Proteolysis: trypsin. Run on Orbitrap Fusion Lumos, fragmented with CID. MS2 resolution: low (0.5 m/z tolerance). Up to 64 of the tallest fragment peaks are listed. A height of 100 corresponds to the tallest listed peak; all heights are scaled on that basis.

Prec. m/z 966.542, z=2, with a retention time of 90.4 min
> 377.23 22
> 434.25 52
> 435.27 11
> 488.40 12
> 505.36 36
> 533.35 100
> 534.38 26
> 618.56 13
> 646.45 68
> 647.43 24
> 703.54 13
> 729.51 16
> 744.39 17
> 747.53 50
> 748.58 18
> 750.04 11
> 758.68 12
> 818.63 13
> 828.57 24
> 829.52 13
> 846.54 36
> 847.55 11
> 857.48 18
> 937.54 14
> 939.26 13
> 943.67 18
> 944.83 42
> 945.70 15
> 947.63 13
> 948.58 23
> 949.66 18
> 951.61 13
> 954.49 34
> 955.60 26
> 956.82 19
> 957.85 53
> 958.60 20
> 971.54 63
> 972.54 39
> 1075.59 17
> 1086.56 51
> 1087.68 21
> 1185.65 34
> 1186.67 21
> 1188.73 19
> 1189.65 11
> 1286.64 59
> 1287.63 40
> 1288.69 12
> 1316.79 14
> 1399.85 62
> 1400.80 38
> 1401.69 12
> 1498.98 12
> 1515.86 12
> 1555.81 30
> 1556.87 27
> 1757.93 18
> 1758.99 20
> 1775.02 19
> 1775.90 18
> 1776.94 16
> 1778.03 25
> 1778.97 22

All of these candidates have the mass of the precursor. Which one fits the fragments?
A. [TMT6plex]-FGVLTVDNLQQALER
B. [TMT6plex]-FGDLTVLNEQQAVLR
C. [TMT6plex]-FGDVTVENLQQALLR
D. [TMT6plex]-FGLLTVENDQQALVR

A
In terms of matched b and y ions, the counts are 22 for A, 7 for B, 7 for C and 8 for D.

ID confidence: confident
Fragment annotation: 377.23 b1 | 434.25 b2 | 435.27 b2+i | 488.40 y4 | 505.36 a3 | 533.35 b3 | 534.38 b3+i | 646.45 b4 | 647.43 b4+i | 729.51 b5-18 | 744.39 y6 | 747.53 b5 | 748.58 b5+i | 750.04 y13^2 | 818.63 a6 | 828.57 b6-18 | 829.52 b6-18+i | 846.54 b6 | 847.55 b6+i | 857.48 y7 | 954.49 y8-17 | 955.60 y8-17+i | 957.85 precursor-18^2 | 971.54 y8 | 972.54 y8+i | 1075.59 b8 | 1086.56 y9 | 1087.68 y9+i | 1185.65 y10 | 1186.67 y10+i | 1188.73 b9 | 1189.65 b9+i | 1286.64 y11 | 1287.63 y11+i | 1316.79 b10 | 1399.85 y12 | 1400.80 y12+i | 1498.98 y13 | 1515.86 b12 | 1555.81 y14 | 1556.87 y14+i | 1757.93 b14 | 1758.99 b14+i